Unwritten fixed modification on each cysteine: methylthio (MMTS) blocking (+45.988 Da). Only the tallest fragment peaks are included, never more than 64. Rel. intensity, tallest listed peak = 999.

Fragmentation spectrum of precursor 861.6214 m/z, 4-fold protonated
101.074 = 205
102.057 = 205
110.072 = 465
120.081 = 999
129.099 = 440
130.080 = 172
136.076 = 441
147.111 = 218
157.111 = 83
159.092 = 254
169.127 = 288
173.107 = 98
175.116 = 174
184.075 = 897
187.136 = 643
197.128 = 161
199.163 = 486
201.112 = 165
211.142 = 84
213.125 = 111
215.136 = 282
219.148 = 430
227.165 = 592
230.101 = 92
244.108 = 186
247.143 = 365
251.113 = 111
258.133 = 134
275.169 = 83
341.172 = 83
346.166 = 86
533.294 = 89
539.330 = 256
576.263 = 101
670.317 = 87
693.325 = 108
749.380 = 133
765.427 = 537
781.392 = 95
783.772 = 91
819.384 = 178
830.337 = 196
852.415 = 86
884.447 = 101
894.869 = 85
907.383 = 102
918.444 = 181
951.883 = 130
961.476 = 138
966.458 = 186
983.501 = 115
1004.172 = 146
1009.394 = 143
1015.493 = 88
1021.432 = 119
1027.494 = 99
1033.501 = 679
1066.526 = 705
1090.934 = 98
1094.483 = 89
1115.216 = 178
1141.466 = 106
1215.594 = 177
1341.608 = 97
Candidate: ILLPVCGTDGFTYDNECGICAHNAQHGTEVK - highly likely
Formula: C144H223N39O47S6 | Bond coverage: 10 of 30 | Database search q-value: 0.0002 | Protein match: Ovoinhibitor (SPINK5, P10184) | Position in protein: 290-320 | Organism: Gallus gallus
Annotation:
147.111: y1
533.294: y5
983.501: y9
830.337: y15^2
894.869: y16^2
951.883: y17^2
1009.394: y18^2
1090.934: y19^2
1141.466: y20^2
1015.493: b10
781.392: y7-NH3
852.415: y8-NH3
966.458: y9-NH3
110.072: immonium H
120.081: immonium F
136.076: immonium Y

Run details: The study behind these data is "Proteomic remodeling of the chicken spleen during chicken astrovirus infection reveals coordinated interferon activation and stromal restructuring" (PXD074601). The sample derives from Gallus gallus. Sample conditions: strain: specific-pathogen-free White Leghorn; material: spleen; time: 4 days post-infection. The sample was digested using trypsin. Acquisition was done on Q Exactive.